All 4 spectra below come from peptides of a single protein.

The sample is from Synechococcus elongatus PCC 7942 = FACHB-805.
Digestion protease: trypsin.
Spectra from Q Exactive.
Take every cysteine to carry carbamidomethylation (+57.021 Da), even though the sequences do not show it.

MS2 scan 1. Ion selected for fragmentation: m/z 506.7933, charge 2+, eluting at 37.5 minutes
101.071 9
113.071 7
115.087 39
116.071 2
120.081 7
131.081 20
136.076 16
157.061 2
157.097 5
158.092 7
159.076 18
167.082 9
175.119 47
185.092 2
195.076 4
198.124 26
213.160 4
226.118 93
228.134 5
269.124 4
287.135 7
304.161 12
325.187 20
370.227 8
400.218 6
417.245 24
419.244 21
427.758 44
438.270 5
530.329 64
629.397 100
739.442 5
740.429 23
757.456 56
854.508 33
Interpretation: ASPQVLLER, firm
Peak assignments: 175.119 y1 | 304.161 y2 | 417.245 y3 | 530.329 y4 | 629.397 y5 | 757.456 y6 | 854.508 y7 | 427.758 y7^2+ | 159.076 b2 | 158.092 y1-17 | 287.135 y2-17 | 400.218 y3-17 | 739.442 y6-18 | 740.429 y6-17 | 370.227 y6-18^2+ | 419.244 y7-17^2+ | 131.081 a2 | 228.134 a3 | 157.097 internal SP-28 | 167.082 internal SP-18 | 185.092 internal SP | 198.124 internal PQ-28 | 213.160 internal VL | 226.118 internal PQ | 325.187 internal PQV | 438.270 internal PQVL | 101.071 immonium Q

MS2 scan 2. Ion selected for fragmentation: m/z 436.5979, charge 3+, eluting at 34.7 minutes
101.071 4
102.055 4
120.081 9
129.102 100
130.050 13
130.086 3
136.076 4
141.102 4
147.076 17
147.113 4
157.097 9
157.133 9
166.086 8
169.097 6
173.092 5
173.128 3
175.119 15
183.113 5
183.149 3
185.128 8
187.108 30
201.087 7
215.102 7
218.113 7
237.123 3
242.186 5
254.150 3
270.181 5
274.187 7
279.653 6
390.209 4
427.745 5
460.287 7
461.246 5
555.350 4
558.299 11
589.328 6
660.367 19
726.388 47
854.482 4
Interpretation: GVLAIKPAPATNR, firm
Peak assignments: 175.119 y1 | 390.209 y3 | 461.246 y4 | 558.299 y5 | 279.653 y5^2+ | 726.388 y7 | 854.482 y8 | 427.745 y8^2+ | 157.097 b2 | 270.181 b3 | 129.102 a2 | 242.186 a3 | 141.102 internal PA-28 | 157.133 internal LA-28 | 169.097 internal PA | 173.092 internal AT | 185.128 internal LA

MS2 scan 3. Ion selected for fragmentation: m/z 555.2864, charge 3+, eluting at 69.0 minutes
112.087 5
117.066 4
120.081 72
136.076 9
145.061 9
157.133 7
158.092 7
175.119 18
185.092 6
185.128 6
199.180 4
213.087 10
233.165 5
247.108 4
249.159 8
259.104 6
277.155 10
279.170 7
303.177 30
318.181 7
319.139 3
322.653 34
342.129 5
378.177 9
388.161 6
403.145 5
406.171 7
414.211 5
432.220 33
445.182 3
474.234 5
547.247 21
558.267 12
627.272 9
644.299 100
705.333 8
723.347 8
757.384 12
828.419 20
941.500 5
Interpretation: SGGGFIGFLALPDEQR, firm
Peak assignments: 175.119 y1 | 303.177 y2 | 432.220 y3 | 547.247 y4 | 644.299 y5 | 322.653 y5^2+ | 757.384 y6 | 828.419 y7 | 941.500 y8 | 145.061 b2 | 259.104 b4 | 406.171 b5 | 723.347 b8 | 158.092 y1-17 | 414.211 y3-18 | 627.272 y5-17 | 388.161 b5-18 | 558.267 b7-18 | 705.333 b8-18 | 117.066 a2 | 378.177 a5 | 157.133 internal LA-28 | 185.092 internal PD-28 | 185.128 internal LA | 213.087 internal PD | 318.181 internal GFI | 319.139 internal GGGF | 342.129 internal PDE | 112.087 immonium R-17 | 120.081 immonium F

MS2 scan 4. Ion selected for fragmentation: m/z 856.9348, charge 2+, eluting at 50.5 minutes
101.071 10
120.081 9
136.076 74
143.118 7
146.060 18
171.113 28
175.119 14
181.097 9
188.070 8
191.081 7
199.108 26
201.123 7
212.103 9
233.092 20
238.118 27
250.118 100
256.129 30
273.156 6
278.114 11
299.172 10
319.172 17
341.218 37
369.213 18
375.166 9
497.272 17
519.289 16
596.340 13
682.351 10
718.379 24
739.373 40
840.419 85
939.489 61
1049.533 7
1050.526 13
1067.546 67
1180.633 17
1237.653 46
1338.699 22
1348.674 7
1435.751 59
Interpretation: NYPTGLQVTGYSISGR, firm
Peak assignments: 175.119 y1 | 319.172 y3 | 519.289 y5 | 682.351 y6 | 739.373 y7 | 840.419 y8 | 939.489 y9 | 1067.546 y10 | 1180.633 y11 | 1237.653 y12 | 1338.699 y13 | 1435.751 y14 | 718.379 y14^2+ | 278.114 b2 | 375.166 b3 | 1049.533 y10-18 | 1050.526 y10-17 | 250.118 a2 | 143.118 internal GL-28 | 171.113 internal GL | 181.097 internal PT-18 | 199.108 internal PT | 201.123 internal VT | 238.118 internal PTG-18 | 256.129 internal PTG | 299.172 internal GLQ | 341.218 internal LQV | 369.213 internal PTGL | 497.272 internal PTGLQ | 596.340 internal PTGLQV | 101.071 immonium Q | 136.076 immonium Y

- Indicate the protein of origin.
  Uncharacterized protein (Synpcc7942_0575, Q31QR2).

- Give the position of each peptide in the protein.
  ASPQVLLER (54-62), NYPTGLQVTGYSISGR (81-96), SGGGFIGFLALPDEQR (141-156), GVLAIKPAPATNR (175-187).

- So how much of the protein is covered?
  54 of 187 residues covered (29%).